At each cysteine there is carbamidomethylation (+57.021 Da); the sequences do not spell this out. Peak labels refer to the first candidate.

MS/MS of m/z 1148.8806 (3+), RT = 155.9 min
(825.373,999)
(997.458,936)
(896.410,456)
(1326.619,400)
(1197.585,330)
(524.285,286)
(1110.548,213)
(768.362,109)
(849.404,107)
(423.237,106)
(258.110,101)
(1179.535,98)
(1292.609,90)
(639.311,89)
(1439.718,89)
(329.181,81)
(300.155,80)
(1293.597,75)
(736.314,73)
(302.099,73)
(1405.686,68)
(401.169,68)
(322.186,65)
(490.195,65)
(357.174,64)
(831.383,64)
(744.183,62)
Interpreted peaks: 258.110 [b3]; 300.155 [int EIG]; 302.099 [int DDA]; 322.186 [y2]; 329.181 [a4]; 357.174 [b4]; 401.169 [int GIDD]; 423.237 [y3]; 524.285 [y4]; 639.311 [y5]; 736.314 [b7]; 768.362 [y6]; 825.373 [y7]; 831.383 [b8-18]; 849.404 [b8]; 896.410 [y8]; 997.458 [y9]; 1110.548 [y10]; 1179.535 [b12]; 1197.585 [y11]; 1292.609 [b13]; 1326.619 [y12]; 1405.686 [b14]; 1439.718 [y13]
Sequence: AEGVSYEIGSGELLEGIDDAIESLTAGEDTTFR 0.99
PTMs: none
Precursor mass error: +2.8 ppm
Residues whose order the peaks leave open: A1-G3, S5-E7, G9-E12, E15-A20, F32-R33

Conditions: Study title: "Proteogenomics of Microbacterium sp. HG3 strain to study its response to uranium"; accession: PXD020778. Sample origin: Microbacterium sp. The study examines the proteome of Microbacterium sp. HG3 exposed to 10 µM uranyl nitrate compared with unexposed control cultures. Samples were taken 30 min, 4 h and 24 h after exposure, and spectra were searched against a protein database derived from the strain's complete genome. Sample conditions: strain: HG3. Proteins were cut into peptides with trypsin. MS instrument: Q Exactive HF.